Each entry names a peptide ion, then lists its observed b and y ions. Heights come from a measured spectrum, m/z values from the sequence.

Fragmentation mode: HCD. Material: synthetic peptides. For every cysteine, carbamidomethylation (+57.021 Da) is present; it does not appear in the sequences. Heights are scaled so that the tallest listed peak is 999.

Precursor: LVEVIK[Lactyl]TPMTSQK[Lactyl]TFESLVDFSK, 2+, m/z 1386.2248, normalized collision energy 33
147.113	145	y1
213.160	472	b2
234.145	123	y2
342.202	999	b3
381.213	135	y3
441.271	497	b4
496.240	242	y4
554.355	124	b5
595.309	126	y5
795.425	205	y7
924.467	125	y8
1071.536	171	y9
1172.583	143	y10
1372.699	97	y11
1688.838	141	y14
1916.931	354	y16

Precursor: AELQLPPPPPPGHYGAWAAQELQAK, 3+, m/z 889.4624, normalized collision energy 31
147.113	266	y1
201.087	714	b2
218.150	85	y2
230.150	43	y4++
314.171	467	b3
346.208	253	y3
442.230	387	b4
459.293	151	y4
555.314	450	b5
558.296	50	y10++
716.394	114	y6
736.868	45	y13++
787.431	34	y7
813.905	65	y15++
858.468	138	y8
862.431	373	y16++
910.958	219	y17++
959.484	999	y18++
1008.010	432	y19++
1056.537	703	y20++
1104.547	44	b21++
1115.584	38	y10
1172.606	122	y11
1233.650	56	y23++
1335.669	102	y12
1622.833	20	b16
1626.802	21	y15
1723.855	29	y16
1820.908	70	y17

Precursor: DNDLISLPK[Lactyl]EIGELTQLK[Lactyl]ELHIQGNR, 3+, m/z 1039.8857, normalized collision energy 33
175.119	161	y1
230.077	193	b2
345.104	999	b3
346.183	119	y3
458.188	298	b4
474.242	212	y4
571.272	37	b5
587.326	157	y5
724.385	263	y6
837.469	128	y7
904.487	33	y15++
961.029	29	y16++
966.512	200	y8
1068.557	63	b9
1166.628	265	y9
1174.134	561	y19++
1230.677	67	y20++
1274.193	85	y21++
1279.712	140	y10
1330.734	39	y22++
1407.770	115	y11
1508.818	200	y12
1621.902	111	y13
1750.945	44	y14
1807.966	129	y15
1921.050	38	y16

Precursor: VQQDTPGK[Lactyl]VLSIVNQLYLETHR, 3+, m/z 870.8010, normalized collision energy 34
175.119	999	y1
228.134	524	b2
356.193	145	b3
413.226	114	y3
471.220	91	b4
542.268	109	y4
572.267	138	b5
655.352	177	y5
818.416	445	y6
926.458	185	b8
931.500	243	y7
1020.068	157	y17++
1059.558	228	y8
1173.601	481	y9
1272.670	519	y10
1385.754	109	y11
1472.786	334	y12
1585.870	134	y13
1684.938	153	y14

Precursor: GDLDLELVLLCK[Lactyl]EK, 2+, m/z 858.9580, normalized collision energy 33
147.113	227	y1
173.056	241	b2
276.155	212	y2
286.140	687	b3
401.167	999	b4
476.271	751	y3
514.251	355	b5
643.293	409	b6
756.377	260	b7
785.905	96	b13++
855.446	123	b8

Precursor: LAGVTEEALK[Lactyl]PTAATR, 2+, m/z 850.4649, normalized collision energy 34
175.119	999	y1
242.150	323	b3
276.167	112	y2
341.218	152	b4
571.309	134	b6
616.341	477	y6
816.457	285	y7
929.541	247	y8
1000.579	235	y9
1129.621	212	y10
1359.711	470	y12

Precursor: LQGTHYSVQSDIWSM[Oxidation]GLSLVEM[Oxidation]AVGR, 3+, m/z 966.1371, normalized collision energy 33
175.119	672	y1
232.140	483	y2
242.150	272	b2
331.209	147	y3
608.783	267	b11++
678.324	428	y6
691.344	192	y13++
700.341	145	b6
758.365	144	b13++
777.392	438	y7
787.373	250	b7
886.442	235	b8
890.476	171	y8
977.508	999	y9
1014.500	276	b9
1101.532	152	b10
1147.614	506	y11
1216.559	788	b11
1329.643	736	b12
1381.681	332	y13

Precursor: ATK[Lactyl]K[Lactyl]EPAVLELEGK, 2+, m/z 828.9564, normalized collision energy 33
147.113	13	y1
173.092	28	b2
204.134	124	y2
333.177	92	y3
373.208	129	b3
446.261	176	y4
478.277	10	y9++
485.266	28	b8++
573.324	82	b4
575.304	144	y5
688.388	202	y6
702.367	34	b5
742.914	70	y12++
787.456	88	y7
799.420	12	b6
858.493	49	y8
870.457	18	b7
955.546	999	y9
969.525	198	b8
1084.589	448	y10
1211.652	14	b10
1284.705	328	y11
1484.821	31	y12

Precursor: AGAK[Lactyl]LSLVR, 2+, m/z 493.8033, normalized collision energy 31
129.066	51	b2
175.119	229	y1
200.103	22	b3
274.187	999	y2
387.271	19	y3
394.255	37	y6++
400.219	63	b4
429.774	14	y7++
474.303	122	y4
513.303	12	b5
587.388	155	y5
713.419	2	b7
787.504	33	y6
858.541	17	y7
915.562	12	y8

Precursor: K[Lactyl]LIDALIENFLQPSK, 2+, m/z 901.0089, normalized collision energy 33
147.113	154	y1
234.145	190	y2
314.207	759	b2
331.198	999	y3
427.292	331	b3
459.256	175	y4
542.318	110	b4
572.340	117	y5
613.356	199	b5
719.409	57	y6
726.440	105	b6
833.452	123	y7
962.494	252	y8
1075.578	277	y9
1188.662	211	y10
1229.678	42	b10
1259.699	121	y11
1374.726	286	y12
1487.810	183	y13

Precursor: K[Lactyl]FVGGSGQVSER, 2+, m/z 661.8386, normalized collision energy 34
175.119	110	y1
304.162	17	y2
348.192	347	b2
391.194	66	y3
447.260	203	b3
490.262	38	y4
504.282	11	b4
618.321	18	y5
675.342	76	y6
762.374	76	y7
819.396	176	y8
876.417	999	y9
975.485	920	y10
1122.554	205	y11